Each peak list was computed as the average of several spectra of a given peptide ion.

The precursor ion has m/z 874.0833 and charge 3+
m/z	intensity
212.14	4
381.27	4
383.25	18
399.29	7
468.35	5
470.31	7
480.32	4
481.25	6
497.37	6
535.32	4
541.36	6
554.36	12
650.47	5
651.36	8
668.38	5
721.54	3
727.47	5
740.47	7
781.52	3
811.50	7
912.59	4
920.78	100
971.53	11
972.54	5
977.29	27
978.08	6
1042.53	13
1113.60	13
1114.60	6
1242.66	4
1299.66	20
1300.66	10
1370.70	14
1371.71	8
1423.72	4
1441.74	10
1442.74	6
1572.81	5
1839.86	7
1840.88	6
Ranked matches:
  GNNPDAVIPGLMAAGEAAC[Carbamidomethyl]ASVHGANR (0.99)
Chemical formula: C107H174N36O37S2
Calculated mass: 2619.2282 Da
Matched intensity: 89%
Bond coverage: 15 of 26
Order taken from the database: G1-P4, D5-V7, P9-G10, S21-V22, H23-R27
Assigned peaks: 383.25 b4, 399.29 y4-H2O, 468.35 b10++, 470.31 a5, 480.32 b5-H2O, 541.36 a6, 554.36 y5, 651.36 b7-NH3, 668.38 b7, 721.54 y15++, 740.47 y7, 781.52 b8, 811.50 y8, 920.78 y19++, 971.53 y9, 972.54 y9 isotope, 977.29 y20++, 1042.53 y10, 1113.60 y11, 1114.60 y11 isotope, 1242.66 y12, 1299.66 y13, 1300.66 y13 isotope, 1370.70 y14, 1371.71 y14 isotope, 1423.72 y15-H2O, 1441.74 y15, 1442.74 y15 isotope, 1572.81 y16, 1839.86 y19, 1840.88 y19 isotope

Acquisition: Origin (species): Zea mays. Peptides were fragmented with HCD. Fragments were measured at unit resolution, so match them within 0.5 m/z.